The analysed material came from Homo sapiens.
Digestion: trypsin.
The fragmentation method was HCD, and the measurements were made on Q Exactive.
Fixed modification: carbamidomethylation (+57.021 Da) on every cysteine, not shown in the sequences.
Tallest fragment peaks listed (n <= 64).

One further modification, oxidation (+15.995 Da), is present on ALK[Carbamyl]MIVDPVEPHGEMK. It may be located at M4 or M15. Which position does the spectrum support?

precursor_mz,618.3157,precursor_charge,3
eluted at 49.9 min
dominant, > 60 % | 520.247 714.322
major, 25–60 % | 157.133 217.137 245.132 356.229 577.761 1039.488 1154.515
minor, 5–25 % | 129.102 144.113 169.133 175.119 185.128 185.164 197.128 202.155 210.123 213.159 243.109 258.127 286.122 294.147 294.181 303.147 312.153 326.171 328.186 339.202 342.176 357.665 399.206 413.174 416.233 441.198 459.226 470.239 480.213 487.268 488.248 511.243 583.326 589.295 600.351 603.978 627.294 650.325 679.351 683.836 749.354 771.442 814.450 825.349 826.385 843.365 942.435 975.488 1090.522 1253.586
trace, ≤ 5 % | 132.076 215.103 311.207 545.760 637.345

Answer: M15 (ALK[Carbamyl]MIVDPVEPHGEM[Oxidation]K). Localization to M15 is in line with y9++ at 520.247, y6 at 714.322 and y9 at 1039.488; localization to M4 is not.

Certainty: 0.90
Interpreted peaks:
mz,ion
294.147,y2
480.213,y4
714.322,y6
357.665,y6++
843.365,y7
942.435,y8
1039.488,y9
520.247,y9++
1154.515,y10
577.761,y10++
1253.586,y11
627.294,y11++
683.836,y12++
749.354,y13++
185.128,b2
356.229,b3
487.268,b4
600.351,b5
814.450,b7
129.102,y1-H2O
650.325,y6-CH4SO
825.349,y7-H2O
975.488,y9-CH4SO
488.248,y9-CH4SO++
511.243,y9-H2O++
1090.522,y10-CH4SO
545.760,y10-CH4SO++
826.385,y14-NH3++
339.202,b3-NH3
470.239,b4-NH3
583.326,b5-NH3
157.133,a2
169.133,int PV-CO
185.164,int IV-CO
197.128,int PV
213.159,int IV
215.103,int VD
217.137,int MI-CO
245.132,int MI
303.147,int K[Carbamyl]M
312.153,int VDP
326.171,int PVE
328.186,int IVD
416.233,int LK[Carbamyl]M
441.198,int DPVE
459.226,int MIVD